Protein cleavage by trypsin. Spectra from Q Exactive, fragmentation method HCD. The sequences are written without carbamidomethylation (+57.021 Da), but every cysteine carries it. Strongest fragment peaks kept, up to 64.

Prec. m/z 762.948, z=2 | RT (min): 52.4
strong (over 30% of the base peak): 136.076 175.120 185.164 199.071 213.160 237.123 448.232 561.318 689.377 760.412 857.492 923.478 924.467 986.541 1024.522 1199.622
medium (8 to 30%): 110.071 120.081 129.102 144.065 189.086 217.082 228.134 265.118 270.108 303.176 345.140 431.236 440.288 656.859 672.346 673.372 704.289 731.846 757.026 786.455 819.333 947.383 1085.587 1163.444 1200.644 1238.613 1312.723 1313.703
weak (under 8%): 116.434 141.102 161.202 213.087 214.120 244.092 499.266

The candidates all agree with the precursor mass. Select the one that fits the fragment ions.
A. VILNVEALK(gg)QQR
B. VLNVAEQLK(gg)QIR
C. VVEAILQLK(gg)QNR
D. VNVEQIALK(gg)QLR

A; VILNVEALK(gg)QQR. Totals of matched b and y ions: 12 for A, 4 for B, 1 for C and 2 for D.

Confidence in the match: very strong, 99%
What each peak is: y(1) = 175.120, a(2) = 185.164, b(2) = 213.160, y(2) = 303.176, y(3) = 431.236, b(4) = 440.288, y(10)++ = 656.859, y(4) = 673.372, y(5) = 786.455, y(6) = 857.492, y(7) = 986.541, y(8) = 1085.587, y(10) = 1312.723